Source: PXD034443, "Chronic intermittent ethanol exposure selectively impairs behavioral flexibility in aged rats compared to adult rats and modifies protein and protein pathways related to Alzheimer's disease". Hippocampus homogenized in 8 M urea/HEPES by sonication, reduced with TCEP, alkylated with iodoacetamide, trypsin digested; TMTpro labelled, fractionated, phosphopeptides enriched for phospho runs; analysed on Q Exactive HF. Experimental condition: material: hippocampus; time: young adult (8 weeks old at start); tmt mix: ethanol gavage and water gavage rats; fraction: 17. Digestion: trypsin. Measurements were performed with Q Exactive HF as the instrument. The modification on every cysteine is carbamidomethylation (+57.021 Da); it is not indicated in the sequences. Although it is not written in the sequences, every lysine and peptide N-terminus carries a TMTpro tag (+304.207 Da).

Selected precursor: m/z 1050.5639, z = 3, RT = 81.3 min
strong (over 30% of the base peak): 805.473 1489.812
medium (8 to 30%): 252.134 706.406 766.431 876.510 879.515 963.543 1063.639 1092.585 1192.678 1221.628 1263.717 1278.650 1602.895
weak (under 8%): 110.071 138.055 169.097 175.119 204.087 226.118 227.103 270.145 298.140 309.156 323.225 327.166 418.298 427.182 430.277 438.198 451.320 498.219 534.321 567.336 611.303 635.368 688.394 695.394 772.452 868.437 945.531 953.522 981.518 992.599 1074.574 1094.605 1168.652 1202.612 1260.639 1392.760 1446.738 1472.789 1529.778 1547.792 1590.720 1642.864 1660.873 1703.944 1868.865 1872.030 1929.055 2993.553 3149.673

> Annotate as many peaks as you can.
y1 (175.119); y4 (430.277); y5 (567.336); y6 (695.394); y7 (766.431); y8 (879.515); y9 (992.599); y10 (1063.639); y11 (1192.678); y12 (1263.717); y13 (1392.760); y14 (1489.812); y15 (1602.895); y16 (1703.944); y18 (1872.030); y19 (1929.055); b2 (534.321); b3 (635.368); b4 (706.406); b5 (805.473); b6 (876.510); b7 (963.543); b8 (1092.585); b9 (1221.628); b10 (1278.650); b12 (1446.738); b13 (1547.792); b14 (1660.873); y14-NH3 (1472.789); b4-H2O (688.394); b7-H2O (945.531); b8-H2O (1074.574); b10-H2O (1260.639); b13-H2O (1529.778); b14-H2O (1642.864); prec (3149.673); int(PA) (169.097); int(GPA) (226.118); int(PE) (227.103); int(PAT-H2O) (252.134); int(PAT) (270.145); int(PEA) (298.140); int(GPAT) (327.166); int(PEAE) (427.182); int(PEAEA) (498.219); int(PEAEAL) (611.303); imm(H) (110.071)

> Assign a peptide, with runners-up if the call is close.
TQTAVASEEGPATLPEAEALLAQHAALR (high, 99%)

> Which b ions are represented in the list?
b2, b3, b4, b5, b6, b7, b8, b9, b10, b12, b13 and b14.